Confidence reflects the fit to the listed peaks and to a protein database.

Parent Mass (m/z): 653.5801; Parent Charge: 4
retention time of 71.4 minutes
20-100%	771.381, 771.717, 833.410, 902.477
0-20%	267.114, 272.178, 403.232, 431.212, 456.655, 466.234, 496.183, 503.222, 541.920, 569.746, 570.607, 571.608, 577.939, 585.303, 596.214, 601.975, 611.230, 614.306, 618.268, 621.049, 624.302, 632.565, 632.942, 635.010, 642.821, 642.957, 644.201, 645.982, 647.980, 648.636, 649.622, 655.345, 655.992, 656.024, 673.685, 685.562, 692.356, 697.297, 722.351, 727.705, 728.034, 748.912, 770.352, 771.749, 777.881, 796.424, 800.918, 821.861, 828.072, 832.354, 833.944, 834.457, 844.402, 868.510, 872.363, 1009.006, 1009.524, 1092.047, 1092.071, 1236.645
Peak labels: 585.30 [y11^2], 642.82 [y12^2], 692.36 [y13^2], 833.94 [y16^2], 902.48 [y17^2], 635.01 [y18^3], 1009.52 [y19^2], 727.71 [y20^3], 771.38 [y21^3], 833.41 [y22^3], 431.21 [b3], 796.42 [y15-H2O^2], 655.35 [b11-H2O^2], 272.18 [a2], 728.03 [y20^3 iso1], 771.72 [y21^3 iso1]
First choice: IWMYDVHGLIVDSRPQGDLDGPK
Reliability: 0.90
Formula: C117H179N31O35S
Monoisotopic mass: 2610.2901 Da
Precursor mass error: +0.5 ppm
Matched intensity: 53%
Cleavages seen: 10 of 22
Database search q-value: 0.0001
Protein match: Malic enzyme (EDS130_LOCUS8638, A0A813XXU5)
Position in protein: 364-386
Residues the ladder does not order: G8-I10, S13-K23

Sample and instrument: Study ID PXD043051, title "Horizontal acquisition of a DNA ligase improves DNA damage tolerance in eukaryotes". Sample organism: Adineta vaga. Sample conditions: material: whole animal soluble protein extract. Enzyme used for proteolysis: trypsin. Source instrument: timsTOF Pro.